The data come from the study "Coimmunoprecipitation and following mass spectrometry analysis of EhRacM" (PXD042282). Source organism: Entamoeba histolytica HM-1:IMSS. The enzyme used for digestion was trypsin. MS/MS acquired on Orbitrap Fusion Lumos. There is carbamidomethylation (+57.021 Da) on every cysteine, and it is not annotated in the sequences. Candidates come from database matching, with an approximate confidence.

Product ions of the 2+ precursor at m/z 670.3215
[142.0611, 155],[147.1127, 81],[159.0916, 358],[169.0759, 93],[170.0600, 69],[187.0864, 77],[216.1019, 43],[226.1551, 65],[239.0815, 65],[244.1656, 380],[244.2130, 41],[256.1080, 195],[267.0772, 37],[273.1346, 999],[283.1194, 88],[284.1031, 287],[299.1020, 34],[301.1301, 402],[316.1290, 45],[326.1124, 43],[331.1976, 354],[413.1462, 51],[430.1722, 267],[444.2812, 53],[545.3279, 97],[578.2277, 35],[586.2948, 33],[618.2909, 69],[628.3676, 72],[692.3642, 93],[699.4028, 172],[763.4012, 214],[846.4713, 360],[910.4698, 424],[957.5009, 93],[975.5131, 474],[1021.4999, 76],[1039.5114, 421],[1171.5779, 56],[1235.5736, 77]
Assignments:
y1: 147.1127
W immonium: 159.0916
y2-H2O: 226.1551
y2: 244.1656
a2: 273.1346
b2-H2O: 283.1194
b2-NH3: 284.1031
b2: 301.1301
internal-WE: 316.1290
y3: 331.1976
b3-NH3: 413.1462
b3: 430.1722
y4: 444.2812
y5: 545.3279
y6-CH4SO: 628.3676
y6: 692.3642
y7-CH4SO: 699.4028
y7: 763.4012
y8-CH4SO: 846.4713
y8: 910.4698
y9-CH4SO: 975.5131
y9-H2O: 1021.4999
y9: 1039.5114
Candidates:
  NWEFAM(ox)TLSPK	0.99
Molecular formula: C61H90N14O18S
Calculated monoisotopic mass: 1338.6278 Da
Precursor mass error: +0.5 ppm
Intensity explained: 83%
Protein: pyruvate dehydrogenase (NADP(+)) (EHI_051060, C4LTX6)
Species: Entamoeba histolytica
Neutral mass: 1338.628 Da
Order not fixed by the main ion series: N1-W2